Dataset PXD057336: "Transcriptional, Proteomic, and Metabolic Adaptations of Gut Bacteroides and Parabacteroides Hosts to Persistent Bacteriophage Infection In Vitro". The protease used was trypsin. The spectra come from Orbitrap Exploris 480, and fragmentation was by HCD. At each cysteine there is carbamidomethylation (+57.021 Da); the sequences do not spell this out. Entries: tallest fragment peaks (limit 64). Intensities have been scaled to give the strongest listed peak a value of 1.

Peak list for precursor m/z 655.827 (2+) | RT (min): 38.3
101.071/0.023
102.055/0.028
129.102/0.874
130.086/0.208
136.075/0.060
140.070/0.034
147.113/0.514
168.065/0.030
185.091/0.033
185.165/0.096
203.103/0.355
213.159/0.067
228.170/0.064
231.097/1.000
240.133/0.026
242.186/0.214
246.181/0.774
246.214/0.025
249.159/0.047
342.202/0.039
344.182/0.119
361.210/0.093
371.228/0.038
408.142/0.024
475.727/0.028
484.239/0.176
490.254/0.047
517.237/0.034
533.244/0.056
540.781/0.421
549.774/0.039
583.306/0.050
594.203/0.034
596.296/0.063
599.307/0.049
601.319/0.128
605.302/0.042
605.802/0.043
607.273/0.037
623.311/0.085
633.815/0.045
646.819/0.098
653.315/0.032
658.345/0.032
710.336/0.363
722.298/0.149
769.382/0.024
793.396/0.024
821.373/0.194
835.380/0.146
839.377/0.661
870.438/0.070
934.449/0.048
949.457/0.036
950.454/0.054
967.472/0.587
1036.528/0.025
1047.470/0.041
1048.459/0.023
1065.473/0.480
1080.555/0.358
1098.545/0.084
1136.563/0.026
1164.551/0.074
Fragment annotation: 147.113 -> y1+ +K, 246.181 -> y2+ +V, 361.210 -> y3+ +D, 490.254 -> y4+ +E, 653.315 -> y5+ +Y, 710.336 -> y6+ +G, 839.377 -> y7+ +E, 967.472 -> y8+ +K, 484.239 -> y8++, 1080.555 -> y9+ +I, 540.781 -> y9++, 605.302 -> y10++ +E, 231.097 -> b2+ +TE, 344.182 -> b3+ +I, 601.319 -> b5+ +KE, 658.345 -> b6+ +G, 950.454 -> b8+ +YE, 475.727 -> b8++, 1065.473 -> b9+ +D, 533.244 -> b9++, 1164.551 -> b10+ +V, 129.102 -> y1-H2O+, 130.086 -> y1-NH3+, 228.170 -> y2-H2O+, 821.373 -> y7-H2O+, 949.457 -> y8-H2O+, 596.296 -> y10-H2O++, 583.306 -> b5-H2O+, 1047.470 -> b9-H2O+, 203.103 -> a2+, 646.819 -> parent-H2O++, 242.186 -> internal IK, 371.228 -> internal EIK, 408.142 -> internal YED, 102.055 -> immonium E, 136.075 -> immonium Y, 605.802 -> y10++ M+1
Rank 1: TEIKEGYEDVK
Chance of being right: 0.99
Also possible: none
Cleavages seen: 10 of 10 | Precursor neutral mass: 1309.639 Da
Likely co-fragmented peptide: IVEVTHEEVQK (2+), giving 213.159 -> b2+, 342.202 -> b3+, 769.382 -> y6+, 1036.528 -> b9+, 1098.545 -> y9+